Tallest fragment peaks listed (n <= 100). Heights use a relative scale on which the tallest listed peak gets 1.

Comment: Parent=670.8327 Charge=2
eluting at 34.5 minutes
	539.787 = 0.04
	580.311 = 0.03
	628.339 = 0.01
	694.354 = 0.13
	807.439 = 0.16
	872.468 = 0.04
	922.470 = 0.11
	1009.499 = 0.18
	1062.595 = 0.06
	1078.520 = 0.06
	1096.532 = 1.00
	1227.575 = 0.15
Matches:
#1 LMSSDINELYR	99%
Mods: none
Calculated monoisotopic mass: 1339.6442 Da
Bonds covered: 7 of 10
Precursor neutral mass: 1339.651 Da
Order not fixed by the main ion series: E8-R11
Fragment matches: [(580.311, "y4"), (694.354, "y5"), (807.439, "y6"), (922.470, "y7"), (1009.499, "y8"), (1096.532, "y9"), (1227.575, "y10"), (1078.520, "y9-H2O")]

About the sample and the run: Organism: Arabidopsis thaliana. Proteins were proteolysed with trypsin. Mass spectrometer: Q Exactive.